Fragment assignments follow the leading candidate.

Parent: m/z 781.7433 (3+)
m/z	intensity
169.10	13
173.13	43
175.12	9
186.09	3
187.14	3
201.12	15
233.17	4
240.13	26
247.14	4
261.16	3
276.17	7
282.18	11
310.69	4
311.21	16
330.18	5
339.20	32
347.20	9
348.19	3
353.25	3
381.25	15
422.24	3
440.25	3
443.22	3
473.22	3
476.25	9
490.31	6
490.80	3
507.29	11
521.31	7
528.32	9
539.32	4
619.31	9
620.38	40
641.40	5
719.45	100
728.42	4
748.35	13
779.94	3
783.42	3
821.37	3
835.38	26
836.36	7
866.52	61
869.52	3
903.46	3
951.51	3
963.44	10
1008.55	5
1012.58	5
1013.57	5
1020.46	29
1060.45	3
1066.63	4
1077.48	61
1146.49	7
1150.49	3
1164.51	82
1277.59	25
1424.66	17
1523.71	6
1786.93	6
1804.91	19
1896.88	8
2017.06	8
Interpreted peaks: 175.12 is y1 +R, 276.17 is y2 +T, 347.20 is y3 +A, 476.25 is y4 +E, 619.31 is y5 +E(me), 748.35 is y6 +E, 835.38 is y7 +S, 963.44 is y8 +Q, 1020.46 is y9 +G, 1077.48 is y10 +G, 1164.51 is y11 +S, 1277.59 is y12 +L, 1424.66 is y13 +F, 1804.91 is y17, 201.12 is b2 +TV, 440.25 is b5 +PAA, 539.32 is b6 +V, 1066.63 is b11, 330.18 is y3-NH3, 473.22 is y8-H2O 2+, 1060.45 is y10-NH3, 1146.49 is y11-H2O, 422.24 is b5-H2O, 521.31 is b6-H2O, 173.13 is a2, 169.10 is PA internal, 186.09 is GQ internal, 233.17 is FL-CO internal, 240.13 is PAA internal, 247.14 is VF internal, 261.16 is FL internal, 282.18 is PAI internal, 339.20 is VPAA internal, 348.19 is FLS internal, 381.25 is VPAI internal, 507.29 is PAAVPA internal, 528.32 is PAIVF internal, 641.40 is PAIVFL internal
Top hit: TVPAAVPAIVFLSGGQSEE(me)EATR, strong, 85% / anything else, very weak, 15%
Error: -1.6 ppm
Explained intensity: 64%
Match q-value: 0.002
Precursor neutral mass: 2342.208 Da
Stretches of unproven order: T1-V2, P3-A5, P7-V10

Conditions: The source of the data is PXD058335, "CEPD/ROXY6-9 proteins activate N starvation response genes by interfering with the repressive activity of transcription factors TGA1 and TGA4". The specimen is from Arabidopsis thaliana. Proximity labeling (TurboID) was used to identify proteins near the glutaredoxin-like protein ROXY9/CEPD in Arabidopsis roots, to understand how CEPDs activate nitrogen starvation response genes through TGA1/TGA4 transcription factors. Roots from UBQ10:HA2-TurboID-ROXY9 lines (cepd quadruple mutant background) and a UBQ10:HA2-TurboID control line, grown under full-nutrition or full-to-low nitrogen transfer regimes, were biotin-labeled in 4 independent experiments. Recorded for this sample: strain: Col-0; material: root; treatment: biotin 150 µM, 1 h; extract: streptavidin pull-down of biotinylated proteins. For digestion, trypsin was used. Note that the instrument was Q Exactive HF. The software merged each recognised isotope cluster into one peak at charge 1.